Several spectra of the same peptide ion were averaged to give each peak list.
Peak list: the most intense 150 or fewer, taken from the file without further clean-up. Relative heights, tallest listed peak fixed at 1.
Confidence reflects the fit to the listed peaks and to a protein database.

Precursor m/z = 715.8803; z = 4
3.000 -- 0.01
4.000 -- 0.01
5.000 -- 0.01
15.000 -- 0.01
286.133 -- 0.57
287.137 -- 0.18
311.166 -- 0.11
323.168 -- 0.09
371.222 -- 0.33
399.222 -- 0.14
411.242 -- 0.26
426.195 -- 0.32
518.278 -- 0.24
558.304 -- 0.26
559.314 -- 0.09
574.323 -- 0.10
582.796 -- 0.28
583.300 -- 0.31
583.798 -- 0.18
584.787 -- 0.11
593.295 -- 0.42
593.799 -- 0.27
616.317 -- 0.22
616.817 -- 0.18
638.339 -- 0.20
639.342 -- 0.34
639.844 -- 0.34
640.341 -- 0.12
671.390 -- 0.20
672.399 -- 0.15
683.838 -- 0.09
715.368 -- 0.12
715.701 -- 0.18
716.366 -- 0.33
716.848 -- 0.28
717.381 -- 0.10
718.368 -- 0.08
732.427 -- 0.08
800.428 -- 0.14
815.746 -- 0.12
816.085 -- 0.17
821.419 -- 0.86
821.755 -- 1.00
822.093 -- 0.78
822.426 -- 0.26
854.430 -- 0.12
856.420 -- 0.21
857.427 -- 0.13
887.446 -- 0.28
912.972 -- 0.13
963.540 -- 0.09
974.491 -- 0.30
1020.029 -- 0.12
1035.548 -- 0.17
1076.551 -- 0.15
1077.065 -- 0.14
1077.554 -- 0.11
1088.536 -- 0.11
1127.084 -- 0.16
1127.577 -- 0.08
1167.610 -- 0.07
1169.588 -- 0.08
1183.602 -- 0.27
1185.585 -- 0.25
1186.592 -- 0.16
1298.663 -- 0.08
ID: GLDIPNVDLVIHFELPNSSEIFVHR
Confidence: near certain
Close rivals: none found
Residues whose order the peaks leave open: G1-D3, P5-V7, D8-V10, H12-E14, V23-R25
Peak assignments:
y3	411.24
y4	558.30
y5	671.39
y6	800.43
y7	887.45
y8	974.49
y9	1088.54
y10	1185.59
y10^2+	593.30
y11	1298.66
y14^2+	856.42
y15^2+	912.97
y18^2+	1076.55
y21^3+	821.42
b3	286.13
b4	399.22
y10-NH3^2+	584.79
a4	371.22
PNV internal	311.17
PNVD internal	426.20
PNVDLV internal	638.34
b3 iso1	287.14
y4 iso1	559.31
y10^2+ iso1	593.80
y5 iso1	672.40
y21^3+ iso1	821.76
y21^3+ iso2	822.09
y21^3+ iso3	822.43
y18^2+ iso1	1077.07
y18^2+ iso2	1077.55
y10 iso1	1186.59

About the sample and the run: The specimen is from Zea mays. Precursor fragmentation: CID.